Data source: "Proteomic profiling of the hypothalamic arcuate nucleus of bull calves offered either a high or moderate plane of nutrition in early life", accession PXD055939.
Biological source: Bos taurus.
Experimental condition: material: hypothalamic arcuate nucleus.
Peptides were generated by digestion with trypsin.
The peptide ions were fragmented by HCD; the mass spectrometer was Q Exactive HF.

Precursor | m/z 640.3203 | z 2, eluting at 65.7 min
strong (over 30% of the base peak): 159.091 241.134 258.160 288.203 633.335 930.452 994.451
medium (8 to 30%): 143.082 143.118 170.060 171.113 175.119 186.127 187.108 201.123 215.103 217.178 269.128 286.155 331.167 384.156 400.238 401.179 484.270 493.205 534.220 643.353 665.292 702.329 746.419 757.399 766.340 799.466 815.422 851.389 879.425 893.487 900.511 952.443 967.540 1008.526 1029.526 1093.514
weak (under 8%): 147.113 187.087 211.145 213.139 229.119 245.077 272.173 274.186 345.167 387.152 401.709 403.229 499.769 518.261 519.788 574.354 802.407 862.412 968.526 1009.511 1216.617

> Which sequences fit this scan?
AAEDFIPYTPR
Confidence: 0.99
Runners-up: none in contention

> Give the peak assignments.
633.34 (y5), 746.42 (y6), 534.22 (b5), 175.12 (y1), 143.08 (b2), 893.49 (y7), 272.17 (y2), 387.15 (b4)
Another precursor seems to contribute: WVDLTM[Oxidation]DDIR, charge 2, m/z 640.30; its peaks: 286.16 (b2), 288.20 (y2), 401.18 (b3), 403.23 (y3), 665.29 (y5), 766.34 (y6), 879.43 (y7), 994.45 (y8), 1093.51 (y9)